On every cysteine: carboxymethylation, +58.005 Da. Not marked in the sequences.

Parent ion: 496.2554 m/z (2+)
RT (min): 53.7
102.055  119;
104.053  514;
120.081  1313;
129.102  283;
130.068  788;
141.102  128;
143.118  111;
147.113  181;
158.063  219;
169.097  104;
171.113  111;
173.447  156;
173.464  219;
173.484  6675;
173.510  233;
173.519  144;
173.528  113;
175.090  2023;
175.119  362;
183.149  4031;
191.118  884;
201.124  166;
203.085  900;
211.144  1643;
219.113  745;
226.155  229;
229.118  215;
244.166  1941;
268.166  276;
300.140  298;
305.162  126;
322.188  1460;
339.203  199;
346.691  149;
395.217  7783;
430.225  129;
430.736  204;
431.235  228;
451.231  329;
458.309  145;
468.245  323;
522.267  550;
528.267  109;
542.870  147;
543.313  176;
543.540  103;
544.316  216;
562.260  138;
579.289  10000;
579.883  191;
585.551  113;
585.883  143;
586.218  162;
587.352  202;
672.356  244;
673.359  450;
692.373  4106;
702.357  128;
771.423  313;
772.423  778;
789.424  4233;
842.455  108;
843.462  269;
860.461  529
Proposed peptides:
  MAPLGAEFR (prob. 0.99)
PTMs: none
Formula: C44H70N12O12S
Mass error: +0.6 ppm
Bond coverage: 8 of 8
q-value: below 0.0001
Peak labels: 102.055 imm. E | 104.053 imm. M | 120.081 imm. F | 141.102 int. AP-28 | 143.118 int. LG-28 | 169.097 int. AP | 171.113 int. LG | 175.090 a(2) | 175.119 y(1) | 183.149 int. PL-28 | 203.085 b(2) | 211.144 int. PL | 268.166 int. PLG | 300.140 b(3) | 305.162 y(2)-17 | 322.188 y(2) | 339.203 int. APLG | 346.691 y(6)^2 | 395.217 y(7)^2 | 430.736 y(8)^2 | 451.231 y(3) | 468.245 int. PLGAE | 522.267 y(4) | 562.260 y(5)-17 | 579.289 y(5) | 692.373 y(6) | 771.423 y(7)-18 | 789.424 y(7) | 842.455 y(8)-18 | 860.461 y(8)

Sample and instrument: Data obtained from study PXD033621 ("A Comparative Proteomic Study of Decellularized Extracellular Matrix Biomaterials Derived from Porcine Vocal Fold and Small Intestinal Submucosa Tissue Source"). Derived from Sus scrofa. Experimental condition: material: vocal fold; treatment: native (not decellularized). The peptides result from digestion with trypsin. The instrument used was Orbitrap Fusion.